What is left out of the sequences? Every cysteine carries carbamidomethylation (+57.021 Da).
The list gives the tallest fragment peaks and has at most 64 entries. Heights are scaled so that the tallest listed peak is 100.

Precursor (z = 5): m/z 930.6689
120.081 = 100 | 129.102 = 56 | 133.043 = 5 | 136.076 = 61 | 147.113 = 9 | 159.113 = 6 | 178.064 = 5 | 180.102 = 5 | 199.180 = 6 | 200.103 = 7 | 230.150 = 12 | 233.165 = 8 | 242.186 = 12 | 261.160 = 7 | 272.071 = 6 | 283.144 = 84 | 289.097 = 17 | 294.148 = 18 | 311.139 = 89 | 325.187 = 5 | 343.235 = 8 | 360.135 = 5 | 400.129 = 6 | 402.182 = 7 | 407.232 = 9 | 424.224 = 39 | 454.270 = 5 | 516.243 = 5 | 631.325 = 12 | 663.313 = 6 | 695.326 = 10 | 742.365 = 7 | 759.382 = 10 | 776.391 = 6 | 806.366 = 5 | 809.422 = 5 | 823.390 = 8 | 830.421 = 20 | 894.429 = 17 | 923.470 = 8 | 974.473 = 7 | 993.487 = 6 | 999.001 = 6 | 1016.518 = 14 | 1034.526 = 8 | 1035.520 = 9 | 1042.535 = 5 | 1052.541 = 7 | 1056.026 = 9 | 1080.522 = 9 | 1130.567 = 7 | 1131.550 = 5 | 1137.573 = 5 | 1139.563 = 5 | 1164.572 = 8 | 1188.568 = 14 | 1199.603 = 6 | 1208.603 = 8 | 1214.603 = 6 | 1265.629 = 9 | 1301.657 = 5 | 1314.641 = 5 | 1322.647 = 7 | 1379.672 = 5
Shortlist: {"YFLLKNDGTFIGYKERPQDVDQREAPLNNFSVAQCQLM(ox)K": "90%"}
Chemical formula: C206H318N56O63S2; Theoretical neutral mass: 4648.2843 Da; Precursor error: +5.1 ppm; Share of listed intensity explained: 78%; Cleavages seen: 12 of 38; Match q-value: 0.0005; Measured neutral mass: 4648.308 Da; Order not shown by the fragments: Y1-F2, L4-T9, I11-F30, C35-Q36
Peak labels: 120.081 is imm F | 129.102 is y1-H2O | 133.043 is imm C(cam) | 136.076 is imm Y | 147.113 is y1 | 200.103 is internal-AQ | 230.150 is y2-CH4SO | 233.165 is internal-FL-CO | 242.186 is internal-LK | 261.160 is internal-FL | 283.144 is a2 | 289.097 is internal-QC | 294.148 is y2 | 311.139 is b2 | 325.187 is internal-PLN | 343.235 is y3-CH4SO | 360.135 is internal-AQC | 402.182 is internal-CQL | 407.232 is y3 | 424.224 is b3 | 631.325 is y5-CH4SO | 695.326 is y5 | 759.382 is y6-CH4SO | 823.390 is y6 | 830.421 is y7-CH4SO | 894.429 is y7 | 993.487 is y8 | 1016.518 is y9-CH4SO | 1034.526 is b9-H2O | 1035.520 is b9-NH3 | 1052.541 is b9 | 1080.522 is y9 | 1199.603 is b10

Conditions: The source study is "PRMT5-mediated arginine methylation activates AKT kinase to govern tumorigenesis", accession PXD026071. Origin (species): Homo sapiens. Recorded for this sample: strain: HEK293T; material: cells; genotype: HA-AKT1 overexpression; time: 48 h post transfection; extract: HA immunoprecipitation, AKT1 gel band. Digestion protease: trypsin. The spectra come from Orbitrap Fusion Lumos, and fragmentation was by HCD.